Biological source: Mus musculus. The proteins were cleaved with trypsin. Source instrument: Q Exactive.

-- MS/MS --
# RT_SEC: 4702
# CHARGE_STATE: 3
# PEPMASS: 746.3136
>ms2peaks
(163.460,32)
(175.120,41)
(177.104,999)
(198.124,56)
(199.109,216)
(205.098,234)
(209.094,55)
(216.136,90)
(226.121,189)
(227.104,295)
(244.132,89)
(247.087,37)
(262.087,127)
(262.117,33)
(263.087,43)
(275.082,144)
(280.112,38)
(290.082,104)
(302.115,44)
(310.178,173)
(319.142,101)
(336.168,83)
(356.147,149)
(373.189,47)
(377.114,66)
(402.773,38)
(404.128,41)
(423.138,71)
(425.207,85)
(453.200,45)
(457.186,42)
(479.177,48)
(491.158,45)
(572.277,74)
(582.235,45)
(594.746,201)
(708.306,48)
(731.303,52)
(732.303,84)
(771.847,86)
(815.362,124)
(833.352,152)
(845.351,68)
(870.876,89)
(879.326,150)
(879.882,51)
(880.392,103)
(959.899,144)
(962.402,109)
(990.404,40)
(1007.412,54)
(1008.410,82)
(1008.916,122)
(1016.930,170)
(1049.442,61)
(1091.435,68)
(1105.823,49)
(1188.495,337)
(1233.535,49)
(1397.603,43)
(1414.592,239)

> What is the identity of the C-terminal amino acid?
Residue: tyrosine (Y).

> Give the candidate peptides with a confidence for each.
GFNC(+57.02)ESKPEPEETC(+57.02)FDKY - almost certain, 99%

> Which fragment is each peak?
a2 177.104
internal SK-H2O 198.124
internal PE-CO 199.109
b2 205.098
internal PE-H2O 209.094
internal SK 216.136
internal PE 227.104
internal DK 244.132
internal NC(+57.02)-CO 247.087
internal TC(+57.02) 262.087
internal NC(+57.02) 275.082
internal C(+57.02)E 290.082
b3-NH3 302.115
y2 310.178
b3 319.142
internal EPE 356.147
internal C(+57.02)ES 377.114
internal NC(+57.02)E 404.128
internal C(+57.02)FD 423.138
y3 425.207
internal PEPE 453.200
b4 479.177
internal NC(+57.02)ES 491.158
y4 572.277
y9 2+ 594.746
y5 732.303
y12 2+ 771.847
y13 2+ 815.362
y6 833.352
y14-H2O 2+ 870.876
y14 2+ 879.882
y14 2+ iso1 880.392
y15 2+ 959.899
y7 962.402
y16-NH3 2+ 1008.410
y16-NH3 2+ iso1 1008.916
y16 2+ 1016.930
b9 1049.442
y8 1091.435
y9 1188.495
y11 1414.592